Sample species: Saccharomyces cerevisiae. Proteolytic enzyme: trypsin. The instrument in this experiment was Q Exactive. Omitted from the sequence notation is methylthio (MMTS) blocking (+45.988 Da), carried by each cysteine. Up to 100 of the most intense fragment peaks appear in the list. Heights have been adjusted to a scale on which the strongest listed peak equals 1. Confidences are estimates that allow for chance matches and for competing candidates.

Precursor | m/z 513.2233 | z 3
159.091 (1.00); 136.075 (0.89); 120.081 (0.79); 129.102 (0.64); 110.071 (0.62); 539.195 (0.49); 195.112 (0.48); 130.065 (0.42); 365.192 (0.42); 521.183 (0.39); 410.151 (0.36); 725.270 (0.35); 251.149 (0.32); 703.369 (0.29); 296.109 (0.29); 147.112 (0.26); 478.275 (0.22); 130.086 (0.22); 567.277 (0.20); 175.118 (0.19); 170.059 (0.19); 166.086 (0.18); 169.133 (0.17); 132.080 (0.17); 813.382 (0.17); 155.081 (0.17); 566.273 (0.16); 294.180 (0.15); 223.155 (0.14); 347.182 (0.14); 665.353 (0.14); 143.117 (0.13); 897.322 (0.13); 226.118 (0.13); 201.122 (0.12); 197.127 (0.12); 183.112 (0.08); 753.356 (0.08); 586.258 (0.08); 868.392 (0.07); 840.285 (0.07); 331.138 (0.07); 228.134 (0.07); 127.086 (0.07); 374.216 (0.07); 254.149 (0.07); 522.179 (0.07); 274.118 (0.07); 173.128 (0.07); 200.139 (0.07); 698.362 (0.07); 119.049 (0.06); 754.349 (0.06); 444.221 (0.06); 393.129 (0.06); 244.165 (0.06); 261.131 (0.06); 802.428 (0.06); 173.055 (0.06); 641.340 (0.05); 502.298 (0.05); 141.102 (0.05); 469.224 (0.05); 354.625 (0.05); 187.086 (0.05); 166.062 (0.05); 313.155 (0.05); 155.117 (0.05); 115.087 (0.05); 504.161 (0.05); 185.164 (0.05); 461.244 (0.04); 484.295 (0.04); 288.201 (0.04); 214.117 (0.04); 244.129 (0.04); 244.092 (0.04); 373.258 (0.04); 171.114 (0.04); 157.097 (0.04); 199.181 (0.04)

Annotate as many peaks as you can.
110.071 -> H immonium, 129.102 -> y1-H2O, 130.086 -> y1-NH3, 136.075 -> Y immonium, 147.112 -> y1, 159.091 -> W immonium, 173.055 -> int. GD, 200.139 -> a2, 223.155 -> int. LH-CO, 228.134 -> b2, 244.092 -> int. EN, 251.149 -> int. LH, 296.109 -> y2, 347.182 -> b3-H2O, 354.625 -> y5-NH3^2, 365.192 -> b3, 393.129 -> y3-NH3, 410.151 -> y3, 461.244 -> b4-NH3, 478.275 -> b4, 521.183 -> y4-H2O, 522.179 -> y8-NH3^2, 539.195 -> y4, 641.340 -> b5, 698.362 -> b6, 725.270 -> y5, 813.382 -> b7, 897.322 -> y7

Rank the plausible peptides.
NLHLYGDWENCK
P(correct): 99%
Alternatives: nothing close

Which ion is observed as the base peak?
m/z 159.091, ion W immonium, the immonium ion of tryptophan.

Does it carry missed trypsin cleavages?
None present.

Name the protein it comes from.
Translation initiation factor eIF2B subunit alpha (GCN3, P14741), residues 80 to 91.

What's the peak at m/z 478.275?
m/z 478.275 = b4; the first 4 residues (NLHL), charge 1+.